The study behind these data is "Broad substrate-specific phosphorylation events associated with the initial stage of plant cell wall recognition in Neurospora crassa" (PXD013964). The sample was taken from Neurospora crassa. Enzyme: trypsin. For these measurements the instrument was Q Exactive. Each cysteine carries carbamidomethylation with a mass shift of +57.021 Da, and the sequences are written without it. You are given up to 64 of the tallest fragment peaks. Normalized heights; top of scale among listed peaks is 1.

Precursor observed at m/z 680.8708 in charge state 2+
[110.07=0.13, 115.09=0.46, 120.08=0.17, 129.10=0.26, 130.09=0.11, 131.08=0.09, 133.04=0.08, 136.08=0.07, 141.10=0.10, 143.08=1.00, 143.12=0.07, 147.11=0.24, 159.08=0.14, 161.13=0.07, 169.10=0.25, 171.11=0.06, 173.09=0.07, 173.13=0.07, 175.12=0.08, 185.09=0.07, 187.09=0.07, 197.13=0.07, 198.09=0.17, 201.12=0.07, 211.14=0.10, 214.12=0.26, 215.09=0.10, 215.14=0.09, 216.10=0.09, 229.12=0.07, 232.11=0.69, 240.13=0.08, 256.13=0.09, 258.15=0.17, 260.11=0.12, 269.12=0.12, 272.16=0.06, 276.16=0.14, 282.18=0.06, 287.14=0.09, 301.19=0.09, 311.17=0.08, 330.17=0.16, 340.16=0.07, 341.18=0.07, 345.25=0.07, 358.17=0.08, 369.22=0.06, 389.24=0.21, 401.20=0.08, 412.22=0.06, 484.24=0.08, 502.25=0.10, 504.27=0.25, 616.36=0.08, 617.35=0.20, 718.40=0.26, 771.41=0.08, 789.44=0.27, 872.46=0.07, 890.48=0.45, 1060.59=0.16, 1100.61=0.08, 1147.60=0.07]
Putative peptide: AAASGLTATLDLEK
Confidence: very high
Other possibilities: -
PTMs: none | Elemental formula: C58H101N15O22 | Precursor mass error: +1.8 ppm | Explained intensity: 62% | Backbone bonds with an ion: 11 of 13 | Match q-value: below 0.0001 | Precursor neutral mass: 1359.727 Da | Stretches of unproven order: G5-L6
Fragment annotation:
- 147.11: y1
- 276.16: y2
- 389.24: y3
- 504.27: y4
- 617.35: y5
- 718.40: y6
- 789.44: y7
- 890.48: y8
- 1060.59: y10
- 143.08: b2
- 214.12: b3
- 129.10: y1-H2O
- 130.09: y1-NH3
- 258.15: y2-H2O
- 340.16: b5-H2O
- 115.09: a2
- 131.08: internal AS-CO
- 143.12: internal GL-CO
- 159.08: internal AS
- 171.11: internal GL
- 173.09: internal TA
- 197.13: internal LT-H2O
- 198.09: internal ASG-H2O
- 201.12: internal LD-CO
- 215.14: internal LT
- 216.10: internal ASG
- 229.12: internal LD
- 272.16: internal GLT
- 287.14: internal AASG
- 330.17: internal TLD
- 401.20: internal ATLD